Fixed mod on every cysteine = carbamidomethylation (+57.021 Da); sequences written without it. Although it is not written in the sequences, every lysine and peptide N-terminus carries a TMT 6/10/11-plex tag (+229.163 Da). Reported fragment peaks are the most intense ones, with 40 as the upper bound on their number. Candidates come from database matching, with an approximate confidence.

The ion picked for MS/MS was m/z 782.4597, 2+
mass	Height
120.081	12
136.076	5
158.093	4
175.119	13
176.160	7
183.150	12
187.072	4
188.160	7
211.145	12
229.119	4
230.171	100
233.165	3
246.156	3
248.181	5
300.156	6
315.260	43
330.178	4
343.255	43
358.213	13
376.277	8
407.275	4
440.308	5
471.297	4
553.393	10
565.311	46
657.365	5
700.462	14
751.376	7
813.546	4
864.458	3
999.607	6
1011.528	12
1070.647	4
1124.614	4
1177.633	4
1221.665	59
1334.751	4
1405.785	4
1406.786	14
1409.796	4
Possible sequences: {"LPIFIADAFTAR": "very strong, 99%"}
Modifications: only the fixed ones; Chemical formula: C72[13C]4H119N16[15N]O18; Monoisotopic mass: 1562.9024 Da; Error: +1.6 ppm; Bonds covered: 9 of 11; Protein: Phenazine biosynthesis-like domain-containing protein (PBLD, P30039); Protein positions: 3-14; Residues whose order the peaks leave open: A6-D7, F9-T10
Ion assignments: 120.08 = imm(F); 158.09 = y1-NH3; 175.12 = y1; 183.15 = internal-PI-CO; 187.07 = internal-AD; 211.15 = internal-PI; 230.17 = intact tag; 246.16 = y2; 300.16 = internal-IAD; 315.26 = a1; 330.18 = y3-NH3; 343.26 = b1; 358.21 = internal-PIF; 440.31 = b2; 471.30 = internal-PIFI; 553.39 = b3; 565.31 = y5; 657.37 = internal-PIFIAD; 700.46 = b4; 751.38 = y7; 813.55 = b5; 864.46 = y8; 999.61 = b7; 1011.53 = y9; 1070.65 = b8; 1124.61 = y10; 1221.67 = y11

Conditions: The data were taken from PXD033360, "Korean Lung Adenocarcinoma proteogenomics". The sample was sourced from Homo sapiens. Cryo-pulverized tissue lysed in 8 M urea, reduced, alkylated, LysC/trypsin digested, TMT 10-plex labelled, high-pH reversed-phase fractionated (24 fractions), nanoLC C18 50 cm, 180 min gradient, Q Exactive DDA HCD. Digestion of the proteins employed trypsin. The mass spectrometer used was Q Exactive, with HCD as the fragmentation method.